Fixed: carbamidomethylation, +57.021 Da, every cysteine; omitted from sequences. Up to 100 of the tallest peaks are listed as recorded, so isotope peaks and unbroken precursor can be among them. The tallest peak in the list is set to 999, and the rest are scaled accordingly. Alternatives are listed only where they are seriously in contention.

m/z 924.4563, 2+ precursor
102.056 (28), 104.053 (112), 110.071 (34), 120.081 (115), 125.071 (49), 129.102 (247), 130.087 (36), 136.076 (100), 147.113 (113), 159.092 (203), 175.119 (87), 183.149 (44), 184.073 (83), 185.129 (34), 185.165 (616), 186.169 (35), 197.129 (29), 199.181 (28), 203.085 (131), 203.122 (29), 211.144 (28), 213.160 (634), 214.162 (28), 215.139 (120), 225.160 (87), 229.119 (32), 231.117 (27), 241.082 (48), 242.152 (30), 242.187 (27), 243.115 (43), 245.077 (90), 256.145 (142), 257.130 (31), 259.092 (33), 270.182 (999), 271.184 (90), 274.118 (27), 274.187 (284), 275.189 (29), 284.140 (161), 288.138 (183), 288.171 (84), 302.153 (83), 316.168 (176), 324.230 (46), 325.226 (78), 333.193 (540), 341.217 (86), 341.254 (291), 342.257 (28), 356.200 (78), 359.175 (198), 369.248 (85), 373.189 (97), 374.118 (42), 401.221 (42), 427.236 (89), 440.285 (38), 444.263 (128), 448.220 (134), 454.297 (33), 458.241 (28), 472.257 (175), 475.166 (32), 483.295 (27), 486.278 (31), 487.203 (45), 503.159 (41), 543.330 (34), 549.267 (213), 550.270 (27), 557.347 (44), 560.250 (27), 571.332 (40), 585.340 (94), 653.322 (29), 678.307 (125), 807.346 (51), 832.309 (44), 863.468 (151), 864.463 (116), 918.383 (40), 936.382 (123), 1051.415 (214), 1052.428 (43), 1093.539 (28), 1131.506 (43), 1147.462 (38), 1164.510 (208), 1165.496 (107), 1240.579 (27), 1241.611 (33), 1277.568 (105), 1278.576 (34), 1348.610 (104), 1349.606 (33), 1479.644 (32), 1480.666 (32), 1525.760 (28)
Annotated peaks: 102.056 -> immonium E | 104.053 -> immonium M | 129.102 -> y1-18 | 130.087 -> y1-17 | 147.113 -> y1 | 159.092 -> immonium W | 185.129 -> int AL | 185.165 -> a2 | 186.169 -> a2 isotope | 203.085 -> int MA | 203.122 -> int VM-28 | 213.160 -> b2 | 214.162 -> b2 isotope | 229.119 -> int LD | 231.117 -> int VM | 241.082 -> int EE-18 | 242.187 -> a3 | 245.077 -> int DE | 259.092 -> int EE | 270.182 -> b3 | 271.184 -> b3 isotope | 288.138 -> int GVM | 302.153 -> int VMA | 316.168 -> y2-17 | 333.193 -> y2 | 341.254 -> a4 | 342.257 -> a4 isotope | 359.175 -> int GVMA | 369.248 -> b4 | 374.118 -> int DEE | 401.221 -> int LGVM | 448.220 -> y3 | 475.166 -> int EETD | 487.203 -> int LDEE | 503.159 -> int DEEE | 543.330 -> a6 | 549.267 -> y4 | 550.270 -> y4 isotope | 571.332 -> b6 | 678.307 -> y5 | 807.346 -> y6 | 918.383 -> y7-18 | 936.382 -> y7 | 1051.415 -> y8 | 1147.462 -> y9-17 | 1164.510 -> y9 | 1277.568 -> y10 | 1278.576 -> y10 isotope | 1348.610 -> y11 | 1349.606 -> y11 isotope | 1479.644 -> y12
Candidate: VLGVMALLDEEETDWK
Match confidence: 0.99
Not ruled out: -
Chemical formula: C82H130N18O28S
Theoretical neutral mass: 1846.9023 Da
Matched intensity: 67%
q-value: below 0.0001
Protein: Inorganic pyrophosphatase (ipp-1, Q6MVH7)
Protein positions: 142-157
Species: Neurospora crassa
Order not fixed by the main ion series: V1-L2

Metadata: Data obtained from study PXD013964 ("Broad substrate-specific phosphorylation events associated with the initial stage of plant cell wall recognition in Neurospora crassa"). The sample was prepared from Neurospora crassa. Recorded for this sample: strain: FGSC 2489; genotype: wild type; medium: Vogel's salts, pre-grown on 2% sucrose; treatment: D-galacturonic acid + L-rhamnose; dose: 1 mM each; time: 2 minute. The proteins underwent trypsin digestion. Acquisition was done on Q Exactive.